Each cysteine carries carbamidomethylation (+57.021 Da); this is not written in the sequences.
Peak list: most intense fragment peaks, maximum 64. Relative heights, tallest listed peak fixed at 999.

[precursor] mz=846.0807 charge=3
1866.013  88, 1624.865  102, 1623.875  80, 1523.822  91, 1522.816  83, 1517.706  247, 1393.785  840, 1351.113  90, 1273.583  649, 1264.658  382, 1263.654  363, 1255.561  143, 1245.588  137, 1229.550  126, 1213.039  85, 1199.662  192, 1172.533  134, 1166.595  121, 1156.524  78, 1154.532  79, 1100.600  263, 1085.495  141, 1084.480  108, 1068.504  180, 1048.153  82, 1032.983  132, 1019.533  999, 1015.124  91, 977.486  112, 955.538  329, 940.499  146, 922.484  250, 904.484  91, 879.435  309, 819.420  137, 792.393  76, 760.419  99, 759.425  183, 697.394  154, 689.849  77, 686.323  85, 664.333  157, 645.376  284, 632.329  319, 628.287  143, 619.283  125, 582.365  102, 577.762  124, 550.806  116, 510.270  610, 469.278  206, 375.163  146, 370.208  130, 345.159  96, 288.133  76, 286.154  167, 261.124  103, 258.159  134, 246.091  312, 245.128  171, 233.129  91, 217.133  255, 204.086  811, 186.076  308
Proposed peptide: VWEDRPSSAGSTPFPYNPLIM[+15.9949]R
How sure: 90%
Formula: C114H170N30O34S
Theoretical neutral mass: 2535.2216 Da
Precursor error: -0.5 ppm
Intensity explained: 49%
Bond coverage: 10 of 21
From protein: Nuclear receptor corepressor 2 (NCOR2, Q9Y618)
Residues: 2446-2467
Neutral mass: 2535.220 Da
Stretches of unproven order: V1-W2, E3-R5, P6-G10, P18-R22
Ions assigned: 645.38 (y5), 759.43 (y6), 922.48 (y7), 1019.53 (y8), 510.27 (y8 2+), 1166.60 (y9), 1263.65 (y10), 632.33 (y10 2+), 286.15 (b2), 686.32 (b5), 1085.50 (b10), 1172.53 (b11), 1273.58 (b12), 1517.71 (b14), 955.54 (y8-CH4SO), 1199.66 (y10-CH4SO), 1154.53 (b11-H2O), 577.76 (b11-H2O 2+), 1255.56 (b12-H2O), 628.29 (b12-H2O 2+), 258.16 (a2), 1245.59 (a12), 375.16 (int. PYN), 619.28 (int. PFPYN), 1264.66 (y10 13C)

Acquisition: Sample: Homo sapiens. Recorded for this sample: strain: U2OS; treatment: untreated; time: 0 h; extract: His10-SUMO-2 conjugate purification (denaturing). Protease used: trypsin. The method of fragmentation was HCD.